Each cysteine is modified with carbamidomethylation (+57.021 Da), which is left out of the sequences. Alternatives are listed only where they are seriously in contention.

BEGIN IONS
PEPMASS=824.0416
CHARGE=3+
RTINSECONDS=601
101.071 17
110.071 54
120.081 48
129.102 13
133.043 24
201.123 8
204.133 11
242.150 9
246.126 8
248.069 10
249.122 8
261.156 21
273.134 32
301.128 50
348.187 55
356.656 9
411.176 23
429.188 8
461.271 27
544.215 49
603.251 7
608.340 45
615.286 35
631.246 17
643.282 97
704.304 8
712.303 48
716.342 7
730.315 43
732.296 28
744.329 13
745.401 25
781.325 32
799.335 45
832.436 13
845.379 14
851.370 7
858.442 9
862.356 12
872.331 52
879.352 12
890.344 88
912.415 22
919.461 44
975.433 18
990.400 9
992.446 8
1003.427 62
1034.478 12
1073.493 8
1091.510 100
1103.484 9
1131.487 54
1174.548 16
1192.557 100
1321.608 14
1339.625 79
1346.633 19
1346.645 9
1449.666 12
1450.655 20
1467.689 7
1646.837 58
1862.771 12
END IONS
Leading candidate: HYQDVSCLQFTGDSSHFISGGK - near certain, 99%
Modifications: only the fixed ones; Molecular formula: C107H156N30O36S; Calculated mass: 2469.1019 Da; Error: +0.4 ppm; Matched intensity: 80%; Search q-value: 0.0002
Fragment ions:
204.133: y2 +GK
261.156: y3 +G
348.187: y4 +S
461.271: y5 +I
608.340: y6 +F
745.401: y7 +H
832.436: y8 +S
919.461: y9 +S
1091.510: y11 +GD
1192.557: y12 +T
1339.625: y13 +F
1467.689: y14 +Q
301.128: b2 +HY
429.188: b3 +Q
544.215: b4 +D
643.282: b5 +V
730.315: b6 +S
890.344: b7 +C
1003.427: b8 +L
1131.487: b9 +Q
1862.771: b16
129.102: y1-H2O
1073.493: y11-H2O
1174.548: y12-H2O
1321.608: y13-H2O
1449.666: y14-H2O
1450.655: y14-NH3
411.176: b3-H2O
712.303: b6-H2O
356.656: b6-H2O^2
872.331: b7-H2O
273.134: a2
615.286: a5
975.433: a8
201.123: int(IS)
242.150: int(LQ)
248.069: int(SC)
249.122: int(FT)
101.071: Q immonium
110.071: H immonium
120.081: F immonium
133.043: C(cam) immonium

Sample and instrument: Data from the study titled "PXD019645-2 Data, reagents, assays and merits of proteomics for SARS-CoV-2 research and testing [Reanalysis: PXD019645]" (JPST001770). Proteins were cut into peptides with trypsin. Analysis was carried out on Orbitrap Fusion Lumos.